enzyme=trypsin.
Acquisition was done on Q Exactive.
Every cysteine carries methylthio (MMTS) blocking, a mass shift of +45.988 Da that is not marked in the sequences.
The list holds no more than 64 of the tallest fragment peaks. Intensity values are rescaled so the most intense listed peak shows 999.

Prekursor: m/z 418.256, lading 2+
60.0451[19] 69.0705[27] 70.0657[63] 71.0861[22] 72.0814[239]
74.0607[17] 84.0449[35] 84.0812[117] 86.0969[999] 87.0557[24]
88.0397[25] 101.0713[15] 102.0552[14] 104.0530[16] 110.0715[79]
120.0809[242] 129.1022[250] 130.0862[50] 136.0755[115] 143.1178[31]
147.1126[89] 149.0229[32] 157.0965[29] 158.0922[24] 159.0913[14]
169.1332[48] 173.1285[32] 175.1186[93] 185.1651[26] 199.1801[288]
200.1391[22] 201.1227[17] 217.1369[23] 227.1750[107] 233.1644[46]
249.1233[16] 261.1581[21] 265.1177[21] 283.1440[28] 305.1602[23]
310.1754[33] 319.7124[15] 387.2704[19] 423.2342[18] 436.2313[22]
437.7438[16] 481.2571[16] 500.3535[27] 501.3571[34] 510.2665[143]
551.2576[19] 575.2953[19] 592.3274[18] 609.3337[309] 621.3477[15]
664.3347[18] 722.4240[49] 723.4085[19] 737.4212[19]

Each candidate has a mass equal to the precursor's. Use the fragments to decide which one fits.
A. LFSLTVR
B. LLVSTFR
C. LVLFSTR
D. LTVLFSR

B fits best. Counting the matched b and y ions gives 3 for A, 6 for B, 3 for C and 2 for D.

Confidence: 0.99
Labelled peaks:
60.0451,immonium S
72.0814,immonium V
74.0607,immonium T
86.0969,immonium L/I
120.0809,immonium F
158.0922,y1-NH3
175.1186,y1
199.1801,a2
227.1750,b2
249.1233,internal TF
305.1602,y2-NH3
423.2342,y3
510.2665,y4
609.3337,y5
722.4240,y6